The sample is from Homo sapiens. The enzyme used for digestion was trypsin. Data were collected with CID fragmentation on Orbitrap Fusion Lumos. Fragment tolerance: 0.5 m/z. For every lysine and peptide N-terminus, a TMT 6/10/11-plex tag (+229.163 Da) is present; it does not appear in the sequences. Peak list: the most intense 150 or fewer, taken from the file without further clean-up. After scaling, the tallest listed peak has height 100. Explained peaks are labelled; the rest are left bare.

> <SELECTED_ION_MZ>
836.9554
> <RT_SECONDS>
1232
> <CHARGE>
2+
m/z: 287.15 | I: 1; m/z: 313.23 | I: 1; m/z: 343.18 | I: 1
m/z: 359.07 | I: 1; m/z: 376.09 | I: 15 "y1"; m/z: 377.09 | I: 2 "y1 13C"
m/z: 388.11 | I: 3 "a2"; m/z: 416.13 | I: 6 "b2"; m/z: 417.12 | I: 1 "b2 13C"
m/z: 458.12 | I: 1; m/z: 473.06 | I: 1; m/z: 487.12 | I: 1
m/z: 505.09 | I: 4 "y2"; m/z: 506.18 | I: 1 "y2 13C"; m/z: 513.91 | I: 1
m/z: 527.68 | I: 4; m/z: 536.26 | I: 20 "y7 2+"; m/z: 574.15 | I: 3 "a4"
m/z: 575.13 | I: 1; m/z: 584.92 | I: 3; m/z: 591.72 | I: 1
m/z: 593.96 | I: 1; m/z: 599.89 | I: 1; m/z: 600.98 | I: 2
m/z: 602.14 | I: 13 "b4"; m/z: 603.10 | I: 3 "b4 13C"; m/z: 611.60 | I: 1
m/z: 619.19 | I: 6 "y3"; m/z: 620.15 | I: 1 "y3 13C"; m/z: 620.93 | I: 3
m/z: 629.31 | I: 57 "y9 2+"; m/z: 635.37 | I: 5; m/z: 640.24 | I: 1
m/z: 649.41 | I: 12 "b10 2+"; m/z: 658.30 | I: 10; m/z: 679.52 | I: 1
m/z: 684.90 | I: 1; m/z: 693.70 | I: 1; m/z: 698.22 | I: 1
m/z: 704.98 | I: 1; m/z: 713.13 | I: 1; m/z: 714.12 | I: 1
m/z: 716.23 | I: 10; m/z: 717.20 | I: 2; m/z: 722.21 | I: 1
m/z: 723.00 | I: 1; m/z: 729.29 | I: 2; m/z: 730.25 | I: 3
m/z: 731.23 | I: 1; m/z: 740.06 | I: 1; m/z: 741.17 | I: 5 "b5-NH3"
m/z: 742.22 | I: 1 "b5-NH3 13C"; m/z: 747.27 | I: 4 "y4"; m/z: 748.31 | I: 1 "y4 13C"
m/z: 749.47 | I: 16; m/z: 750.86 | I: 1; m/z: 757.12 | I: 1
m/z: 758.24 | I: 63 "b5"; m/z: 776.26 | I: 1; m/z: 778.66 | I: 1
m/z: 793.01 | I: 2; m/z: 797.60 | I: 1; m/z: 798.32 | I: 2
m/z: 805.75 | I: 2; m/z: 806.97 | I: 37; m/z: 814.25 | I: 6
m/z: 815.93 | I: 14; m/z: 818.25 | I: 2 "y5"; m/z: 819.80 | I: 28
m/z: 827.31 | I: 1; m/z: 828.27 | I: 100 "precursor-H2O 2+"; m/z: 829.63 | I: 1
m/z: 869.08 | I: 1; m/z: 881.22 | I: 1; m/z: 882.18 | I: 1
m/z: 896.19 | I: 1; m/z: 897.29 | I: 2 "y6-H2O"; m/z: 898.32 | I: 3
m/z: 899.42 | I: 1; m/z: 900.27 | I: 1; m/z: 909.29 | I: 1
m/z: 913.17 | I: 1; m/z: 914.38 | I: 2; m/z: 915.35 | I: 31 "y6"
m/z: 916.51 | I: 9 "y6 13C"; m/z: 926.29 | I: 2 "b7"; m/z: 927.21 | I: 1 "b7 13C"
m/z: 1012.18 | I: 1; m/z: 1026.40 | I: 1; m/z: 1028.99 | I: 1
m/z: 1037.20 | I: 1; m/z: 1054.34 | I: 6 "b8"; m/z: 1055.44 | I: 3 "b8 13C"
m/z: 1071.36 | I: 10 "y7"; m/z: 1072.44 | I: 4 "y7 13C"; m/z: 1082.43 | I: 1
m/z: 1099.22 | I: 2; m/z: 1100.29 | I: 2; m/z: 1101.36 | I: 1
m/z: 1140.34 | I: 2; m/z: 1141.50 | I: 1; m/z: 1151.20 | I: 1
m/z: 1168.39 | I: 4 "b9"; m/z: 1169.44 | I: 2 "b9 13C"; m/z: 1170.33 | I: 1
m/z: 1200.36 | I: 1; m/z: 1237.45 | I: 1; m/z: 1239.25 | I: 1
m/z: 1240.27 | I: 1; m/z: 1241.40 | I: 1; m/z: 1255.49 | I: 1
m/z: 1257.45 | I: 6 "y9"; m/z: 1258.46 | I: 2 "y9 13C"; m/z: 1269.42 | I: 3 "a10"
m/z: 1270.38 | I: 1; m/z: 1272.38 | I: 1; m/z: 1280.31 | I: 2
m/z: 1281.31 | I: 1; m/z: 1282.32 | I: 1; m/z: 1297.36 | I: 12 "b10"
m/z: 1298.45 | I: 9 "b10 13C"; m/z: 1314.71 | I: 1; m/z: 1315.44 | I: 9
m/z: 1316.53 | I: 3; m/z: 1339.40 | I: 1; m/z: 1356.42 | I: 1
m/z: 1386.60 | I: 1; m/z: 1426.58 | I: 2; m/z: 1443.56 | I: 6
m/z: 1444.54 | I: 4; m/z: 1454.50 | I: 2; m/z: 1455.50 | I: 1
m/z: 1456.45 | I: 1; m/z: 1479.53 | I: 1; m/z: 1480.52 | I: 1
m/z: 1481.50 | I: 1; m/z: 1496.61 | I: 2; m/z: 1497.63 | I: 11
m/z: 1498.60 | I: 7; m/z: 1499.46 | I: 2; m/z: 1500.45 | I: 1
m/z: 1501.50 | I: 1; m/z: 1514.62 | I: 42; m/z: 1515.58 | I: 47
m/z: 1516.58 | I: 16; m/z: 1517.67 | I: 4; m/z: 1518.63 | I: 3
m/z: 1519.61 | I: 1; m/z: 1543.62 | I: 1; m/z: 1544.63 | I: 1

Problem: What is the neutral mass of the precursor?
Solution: (m/z − 1.00728) × 2 = 1671.896 Da.

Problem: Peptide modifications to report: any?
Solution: None.

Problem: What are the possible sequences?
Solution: GEGERPAQNEK
Conf.: very high

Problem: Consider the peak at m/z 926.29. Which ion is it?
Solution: m/z 926.29 represents b7, namely the first 7 residues (GEGERPA), charge 1+.

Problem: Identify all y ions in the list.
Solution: y1, y2, y3, y4, y5, y6, y7 and y9.